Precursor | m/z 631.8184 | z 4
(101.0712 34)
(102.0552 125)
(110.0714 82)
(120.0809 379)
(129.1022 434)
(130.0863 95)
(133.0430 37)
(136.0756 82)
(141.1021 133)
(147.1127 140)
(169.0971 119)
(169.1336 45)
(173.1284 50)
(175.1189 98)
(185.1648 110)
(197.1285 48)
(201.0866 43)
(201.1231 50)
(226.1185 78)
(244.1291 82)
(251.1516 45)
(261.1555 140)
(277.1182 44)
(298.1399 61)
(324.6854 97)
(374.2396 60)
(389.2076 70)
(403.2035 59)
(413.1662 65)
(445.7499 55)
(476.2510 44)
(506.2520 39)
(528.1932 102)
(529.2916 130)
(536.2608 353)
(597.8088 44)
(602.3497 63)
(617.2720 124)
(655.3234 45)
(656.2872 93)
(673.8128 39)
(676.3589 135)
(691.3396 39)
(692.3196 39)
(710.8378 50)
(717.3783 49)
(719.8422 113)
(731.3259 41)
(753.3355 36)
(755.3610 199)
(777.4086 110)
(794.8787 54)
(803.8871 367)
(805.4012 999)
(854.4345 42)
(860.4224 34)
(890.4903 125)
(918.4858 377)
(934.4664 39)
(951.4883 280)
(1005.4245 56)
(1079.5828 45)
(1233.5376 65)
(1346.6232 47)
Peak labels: 147.11 -> y1 | 261.16 -> y2 | 374.24 -> y3 | 602.35 -> y5 | 717.38 -> y6 | 854.43 -> y7 | 951.49 -> y8 | 476.25 -> y8++ | 1079.58 -> y9 | 597.81 -> y10++ | 655.32 -> y11++ | 719.84 -> y12++ | 755.36 -> y13++ | 803.89 -> y14++ | 536.26 -> y14+++ | 860.42 -> y15++ | 529.29 -> b4 | 676.36 -> b5 | 805.40 -> b6 | 403.20 -> b6++ | 918.49 -> b7 | 129.10 -> y1-H2O | 130.09 -> y1-NH3 | 244.13 -> y2-NH3 | 934.47 -> y8-NH3 | 710.84 -> y12-H2O++ | 794.88 -> y14-H2O++ | 777.41 -> a6 | 890.49 -> a7 | 141.10 -> int. PA-CO | 169.10 -> int. PA | 201.09 -> int. AE | 277.12 -> int. FE | 298.14 -> int. PAE | 413.17 -> int. PAEN[Deamidated] | 528.19 -> int. PAEN[Deamidated]D | 656.29 -> int. PAEN[Deamidated]DK | 691.34 -> int. PHDVEI | 102.06 -> E immonium | 110.07 -> H immonium | 120.08 -> F immonium | 133.04 -> C(cam) immonium
First choice: LRC[Carbamidomethyl]VFELPAEN[Deamidated]DKPHDVEINK (near certain)
Mods: carbamidomethylation on C3 and deamidation on N11; Chemical formula: C110H174N30O36S; Calculated mass: 2523.2428 Da; Matched intensity: 82%; Backbone bonds with an ion: 16 of 20; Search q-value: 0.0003; Source protein: Vesicle-associated membrane protein-associated protein B/C (VAPB, O95292); Residues: 119-139; Species: Homo sapiens; Neutral mass: 2523.244 Da; Residues whose order the peaks leave open: L1-V4, V17-E18

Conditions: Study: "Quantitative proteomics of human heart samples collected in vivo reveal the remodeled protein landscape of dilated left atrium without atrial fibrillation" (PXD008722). The sample was prepared from Homo sapiens. Protease for the digest: trypsin. Fragmentation: HCD; instrument: Q Exactive.